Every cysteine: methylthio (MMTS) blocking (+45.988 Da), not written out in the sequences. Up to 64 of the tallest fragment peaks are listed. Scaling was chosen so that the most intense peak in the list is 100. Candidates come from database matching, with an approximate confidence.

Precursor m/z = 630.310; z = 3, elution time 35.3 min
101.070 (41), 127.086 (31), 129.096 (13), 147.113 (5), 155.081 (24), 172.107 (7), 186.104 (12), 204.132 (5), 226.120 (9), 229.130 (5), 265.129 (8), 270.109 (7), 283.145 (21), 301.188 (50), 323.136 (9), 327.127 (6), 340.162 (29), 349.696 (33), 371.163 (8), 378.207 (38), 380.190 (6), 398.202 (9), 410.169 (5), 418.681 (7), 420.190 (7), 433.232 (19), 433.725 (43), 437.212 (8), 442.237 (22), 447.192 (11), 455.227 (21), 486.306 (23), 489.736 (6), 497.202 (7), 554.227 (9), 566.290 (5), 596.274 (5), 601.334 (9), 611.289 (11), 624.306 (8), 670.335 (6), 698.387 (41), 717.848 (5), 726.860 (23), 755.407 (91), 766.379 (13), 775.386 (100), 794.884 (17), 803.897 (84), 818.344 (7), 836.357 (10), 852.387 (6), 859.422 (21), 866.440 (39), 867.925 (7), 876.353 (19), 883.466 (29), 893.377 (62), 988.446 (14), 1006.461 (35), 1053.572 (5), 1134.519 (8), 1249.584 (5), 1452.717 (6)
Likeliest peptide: GPQGPP[+15.9949]GNDGIQGPDGKPGK - very likely, 90%
PTMs: oxidation on P6
Elemental formula: C79H125N25O29
Calculated monoisotopic mass: 1887.9075 Da
Matched intensity: 85%
Source protein: Col_cuticle_N domain-containing protein (HPBE_LOCUS6753, A0A183FIM0)
Position in protein: 245-264
Precursor neutral mass: 1887.908 Da
Order not fixed by the main ion series: G1-P2, G7-D9, G16-K17, P18-G19
Assigned peaks:
y_16²⁺: 775.386
y_8: 755.407
y_17²⁺: 803.897
b_10: 893.377
y_3: 301.188
y_9-NH3²⁺: 433.725
imm. Q: 101.070
y_7: 698.387
y_9-NH3: 866.440
y_8²⁺: 378.207
b_11: 1006.461
y_7²⁺: 349.696
a_2: 127.086
b_4: 340.162
y_9: 883.466
b_2: 155.081
y_15²⁺: 726.860
y_5: 486.306
y_9²⁺: 442.237
b_3: 283.145
b_10-NH3: 876.353
y_9-H2O²⁺: 433.232
b_11-H2O: 988.446
y_16-H2O²⁺: 766.379
b_9: 836.357
PQ internal: 226.120
b_4-NH3: 323.136
PDGK internal: 398.202
PP[+15.9949]GNDG internal: 554.227
y_6: 601.334
b_5: 437.212
prec-H2O³⁺: 624.306
b_12: 1134.519
b_3-H2O: 265.129
y_18²⁺: 867.925
b_9-H2O: 818.344
b_5-NH3: 420.190
GPD internal: 270.109
PP[+15.9949]GND internal: 497.202
y_14²⁺: 670.335
y_15: 1452.717
y_11: 1053.572
y_1: 147.113
y_15-H2O²⁺: 717.848

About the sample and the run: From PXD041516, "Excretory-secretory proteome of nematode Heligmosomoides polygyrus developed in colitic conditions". The specimen is from Heligmosomoides polygyrus bakeri. Sample details: material: excretory-secretory products; time: L4 stage (6 days post infection). Digestion protease: trypsin. Spectrometer: LTQ Orbitrap Elite.